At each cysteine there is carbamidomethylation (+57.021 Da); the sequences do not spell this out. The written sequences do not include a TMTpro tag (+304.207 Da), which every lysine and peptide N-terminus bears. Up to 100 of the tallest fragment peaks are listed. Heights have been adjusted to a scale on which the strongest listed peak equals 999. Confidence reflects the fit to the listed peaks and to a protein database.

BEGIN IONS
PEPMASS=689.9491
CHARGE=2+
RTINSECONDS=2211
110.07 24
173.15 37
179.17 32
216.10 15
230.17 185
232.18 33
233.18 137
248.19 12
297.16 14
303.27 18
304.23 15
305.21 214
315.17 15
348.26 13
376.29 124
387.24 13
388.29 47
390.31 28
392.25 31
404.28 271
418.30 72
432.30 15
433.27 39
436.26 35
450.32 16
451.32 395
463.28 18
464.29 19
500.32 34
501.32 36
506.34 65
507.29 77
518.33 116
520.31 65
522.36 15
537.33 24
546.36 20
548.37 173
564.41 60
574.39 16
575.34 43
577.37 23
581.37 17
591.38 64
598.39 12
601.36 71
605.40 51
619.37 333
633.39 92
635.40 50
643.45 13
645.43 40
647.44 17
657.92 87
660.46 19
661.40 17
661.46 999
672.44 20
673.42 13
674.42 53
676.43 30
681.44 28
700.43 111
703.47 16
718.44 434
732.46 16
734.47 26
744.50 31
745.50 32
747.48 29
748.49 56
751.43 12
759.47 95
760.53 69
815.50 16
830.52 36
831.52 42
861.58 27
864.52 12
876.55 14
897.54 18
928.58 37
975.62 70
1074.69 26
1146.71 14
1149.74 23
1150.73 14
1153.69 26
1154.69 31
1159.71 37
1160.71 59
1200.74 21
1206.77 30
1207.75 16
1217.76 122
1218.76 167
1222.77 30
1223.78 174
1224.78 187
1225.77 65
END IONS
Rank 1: VNTVPLK (0.95)
Formula: C51[13C]14H113N11[15N]4O16; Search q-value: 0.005; From protein: TBC1 domain family member 22B (TBC1D22B, Q9NU19)
Peak annotations:
  451.32 y1 +K
  564.41 y2 +L
  661.46 y3 +P
  861.58 y5 +TV
  975.62 y6 +N
  404.28 b1 +V
  518.33 b2 +N
  619.37 b3 +T
  718.44 b4 +V
  815.50 b5 +P
  928.58 b6 +L
  643.45 y3-18
  500.32 b2-18
  601.36 b3-18
  700.43 b4-18
  376.29 a1
  591.38 a3
  681.44 precursor-17^2
  216.10 int. NT
  297.16 int. NTV-18
  315.17 int. NTV
  305.21 cleaved tag

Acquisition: Sample species: Homo sapiens. Cells heated 3 min at 8 temperatures (41–63 °C), freeze-thaw lysis, soluble fraction digested with Lys-C/trypsin, TMTpro 16-plex labeled (two cell lines per set), HiRIEF fractionation (pI 3-10), nanoLC C18 on Q Exactive HF, DDA top5 HCD. Recorded for this sample: material: cells; health: childhood B cell precursor acute lymphoblastic leukemia; extract: soluble protein after heat treatment; fraction: 57. Digestion of the proteins employed trypsin. Instrument used: Q Exactive HF. Fragmentation used: HCD.